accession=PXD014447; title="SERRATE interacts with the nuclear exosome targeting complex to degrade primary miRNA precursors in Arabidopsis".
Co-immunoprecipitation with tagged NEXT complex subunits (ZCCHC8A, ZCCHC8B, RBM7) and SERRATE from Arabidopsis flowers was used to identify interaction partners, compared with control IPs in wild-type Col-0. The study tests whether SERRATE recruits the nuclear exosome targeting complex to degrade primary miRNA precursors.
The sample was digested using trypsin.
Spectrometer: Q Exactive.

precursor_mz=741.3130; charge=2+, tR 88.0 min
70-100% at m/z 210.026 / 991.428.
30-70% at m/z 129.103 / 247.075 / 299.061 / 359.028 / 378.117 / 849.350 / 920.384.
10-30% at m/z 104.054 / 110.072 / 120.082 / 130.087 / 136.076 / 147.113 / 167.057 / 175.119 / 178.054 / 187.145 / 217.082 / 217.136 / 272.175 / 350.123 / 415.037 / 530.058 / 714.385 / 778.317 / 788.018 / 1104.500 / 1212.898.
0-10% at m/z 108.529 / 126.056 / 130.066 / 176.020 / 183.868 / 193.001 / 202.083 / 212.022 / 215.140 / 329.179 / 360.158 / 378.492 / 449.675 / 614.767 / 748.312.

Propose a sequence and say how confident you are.
MDMIAAAC[+57.0215]ENAER
How sure: almost certain, 99%
Competing matches: none in contention

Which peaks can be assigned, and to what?
  175.119 y1
  778.317 y6
  849.350 y7
  920.384 y8
  991.428 y9
  247.075 b2
  378.117 b3
  350.123 a3
  360.158 internal DMI
  104.054 immonium M